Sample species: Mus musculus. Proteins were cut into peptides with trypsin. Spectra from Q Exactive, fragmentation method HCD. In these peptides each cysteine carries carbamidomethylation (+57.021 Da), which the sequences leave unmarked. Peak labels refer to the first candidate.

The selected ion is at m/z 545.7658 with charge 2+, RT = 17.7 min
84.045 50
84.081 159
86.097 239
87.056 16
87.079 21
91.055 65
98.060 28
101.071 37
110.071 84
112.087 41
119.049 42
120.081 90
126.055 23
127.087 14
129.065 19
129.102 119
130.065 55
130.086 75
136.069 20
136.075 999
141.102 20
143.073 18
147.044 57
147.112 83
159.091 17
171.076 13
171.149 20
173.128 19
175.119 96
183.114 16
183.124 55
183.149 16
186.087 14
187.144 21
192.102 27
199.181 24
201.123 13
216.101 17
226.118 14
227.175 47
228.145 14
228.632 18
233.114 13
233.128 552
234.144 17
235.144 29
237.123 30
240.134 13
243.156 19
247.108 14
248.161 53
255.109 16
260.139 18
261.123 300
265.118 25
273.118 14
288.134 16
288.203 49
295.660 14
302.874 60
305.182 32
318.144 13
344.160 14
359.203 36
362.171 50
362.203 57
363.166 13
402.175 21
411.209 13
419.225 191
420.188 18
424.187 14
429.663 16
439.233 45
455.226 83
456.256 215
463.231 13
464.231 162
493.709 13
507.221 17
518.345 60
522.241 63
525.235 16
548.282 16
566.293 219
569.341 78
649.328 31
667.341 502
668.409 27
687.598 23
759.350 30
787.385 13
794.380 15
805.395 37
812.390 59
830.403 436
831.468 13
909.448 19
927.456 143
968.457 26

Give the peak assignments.
imm(K-NH3) (84.081), imm(F) (120.081), y1-H2O (129.102), y1-NH3 (130.086), imm(Y) (136.075), y1 (147.112), a2 (233.128), YT-CO internal (237.123), YT-H2O internal (247.108), y2 (248.161), b2 (261.123), YT internal (265.118), GGGT internal (273.118), y3 (305.182), PYT-H2O internal (344.160), PYT internal (362.171), y4 (362.203), TFGG internal (363.166), y5 (419.225), b3 (424.187), y9-H2O 2+ (455.226), y9 2+ (464.231), b4-H2O (507.221), b4 (525.235), y6-H2O (548.282), y6 (566.293), y7-H2O (649.328), y7 (667.341), y8-H2O (812.390), y8 (830.403), y9-H2O (909.448), y9 (927.456)

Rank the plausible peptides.
YPYTFGGGTK (prob. 0.99)